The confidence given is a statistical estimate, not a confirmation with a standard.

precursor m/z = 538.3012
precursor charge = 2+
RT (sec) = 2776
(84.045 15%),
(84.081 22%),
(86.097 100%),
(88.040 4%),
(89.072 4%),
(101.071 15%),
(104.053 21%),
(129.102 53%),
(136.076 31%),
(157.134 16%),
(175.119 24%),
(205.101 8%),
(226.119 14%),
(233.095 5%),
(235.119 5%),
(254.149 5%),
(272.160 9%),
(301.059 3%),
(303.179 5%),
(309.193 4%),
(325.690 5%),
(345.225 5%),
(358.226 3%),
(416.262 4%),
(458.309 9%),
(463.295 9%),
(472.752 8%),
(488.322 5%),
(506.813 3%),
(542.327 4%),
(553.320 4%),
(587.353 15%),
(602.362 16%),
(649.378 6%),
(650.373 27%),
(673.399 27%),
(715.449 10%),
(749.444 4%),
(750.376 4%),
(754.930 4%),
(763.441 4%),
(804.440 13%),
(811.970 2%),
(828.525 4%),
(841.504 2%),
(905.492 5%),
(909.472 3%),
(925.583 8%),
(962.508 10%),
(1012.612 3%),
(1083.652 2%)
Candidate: LGTMANSIIR
Assignment confidence: 0.99
PTMs: none; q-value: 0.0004
Peak annotations: Imm-L/I = 86.097; y6 = 673.399; y1 = 175.119; Imm-M = 104.053; y5 = 602.362; y7 = 804.440; y9 = 962.508; b3 = 272.160; y9-H2O++ = 472.752; int(TM-CO) = 205.101; b3-H2O = 254.149; y4 = 488.322; y8 = 905.492; int(TM) = 233.095
Another precursor seems to contribute: ANKDVASPLKELGLR [z=3] - y3 = 345.225; y4 = 458.309; y5 = 587.353; y6 = 715.449; y8 = 925.583; y9 = 1012.612; y10 = 1083.652

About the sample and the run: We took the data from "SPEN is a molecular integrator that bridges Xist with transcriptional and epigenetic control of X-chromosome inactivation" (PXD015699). Biological source: Mus musculus. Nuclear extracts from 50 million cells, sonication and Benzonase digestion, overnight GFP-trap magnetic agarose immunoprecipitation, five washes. Proteins were cut into peptides with trypsin. Fragment spectra were generated by HCD and measured on Q Exactive HF-X.